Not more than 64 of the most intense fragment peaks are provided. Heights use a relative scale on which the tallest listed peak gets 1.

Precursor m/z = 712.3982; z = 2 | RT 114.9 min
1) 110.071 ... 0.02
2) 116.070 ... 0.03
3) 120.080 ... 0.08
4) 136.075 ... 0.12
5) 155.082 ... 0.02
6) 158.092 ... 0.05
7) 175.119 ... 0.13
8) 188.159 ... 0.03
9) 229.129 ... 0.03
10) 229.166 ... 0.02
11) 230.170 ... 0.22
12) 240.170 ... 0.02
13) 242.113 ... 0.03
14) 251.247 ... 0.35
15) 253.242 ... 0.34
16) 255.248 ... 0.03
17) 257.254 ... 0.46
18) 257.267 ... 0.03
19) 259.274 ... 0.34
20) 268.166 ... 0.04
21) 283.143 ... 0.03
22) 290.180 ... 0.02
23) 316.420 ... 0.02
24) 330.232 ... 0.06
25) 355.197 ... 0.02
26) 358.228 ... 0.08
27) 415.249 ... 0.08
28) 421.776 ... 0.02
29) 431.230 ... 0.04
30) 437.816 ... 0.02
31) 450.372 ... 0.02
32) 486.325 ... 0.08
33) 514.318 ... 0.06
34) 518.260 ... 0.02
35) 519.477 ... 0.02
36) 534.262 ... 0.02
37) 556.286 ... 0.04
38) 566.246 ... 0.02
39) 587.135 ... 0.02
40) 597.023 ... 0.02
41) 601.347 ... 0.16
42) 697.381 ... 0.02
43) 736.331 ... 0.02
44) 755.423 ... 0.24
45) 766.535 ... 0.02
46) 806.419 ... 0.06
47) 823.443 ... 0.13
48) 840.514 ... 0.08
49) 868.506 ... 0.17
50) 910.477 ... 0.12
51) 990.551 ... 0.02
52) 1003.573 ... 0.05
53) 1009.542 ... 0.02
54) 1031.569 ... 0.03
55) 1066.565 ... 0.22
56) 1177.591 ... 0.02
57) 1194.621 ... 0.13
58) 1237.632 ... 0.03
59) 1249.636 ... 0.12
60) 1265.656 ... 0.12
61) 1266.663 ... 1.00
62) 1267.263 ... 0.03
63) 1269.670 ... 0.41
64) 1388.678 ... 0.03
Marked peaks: 175.12 is y1, 556.29 is y4, 823.44 is y7, 910.48 is y8, 1009.54 is y9, 1066.57 is y10, 358.23 is b1, 415.25 is b2, 514.32 is b3, 601.35 is b4, 755.42 is b6, 868.51 is b7, 1031.57 is b8, 158.09 is y1-NH3, 229.13 is y2-NH3, 806.42 is y7-NH3, 330.23 is a1, 486.33 is a3, 840.51 is a7, 1003.57 is a8, 242.11 is int. SPG, 268.17 is int. PGI, 355.20 is int. SPGI, 431.23 is int. PGIY, 120.08 is Imm-F, 136.08 is Imm-Y, 230.17 is whole tag
Match: [TMT6plex]-QGVSPGIYFAR
Probability correct: 99%
Could also be: none
Modified residues: a TMT 6/10/11-plex tag on the N-terminus | Protein: Collagen, type IV, alpha (MGAL_10B012425, A0A8B6CMT7) | Residues: 1505-1515

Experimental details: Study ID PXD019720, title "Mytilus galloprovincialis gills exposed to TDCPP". Sampled organism(s): Mytilus galloprovincialis. Sample details: run type: fraction series; material: gills; mixed conditions: control, solvent control (acetone) and TDCPP 10 µg/L at 7 and 28 days; extract: high pH reversed-phase peptide fraction; fraction: fraction 6. Protein cleavage by trypsin. For these measurements the instrument was LTQ Orbitrap Elite.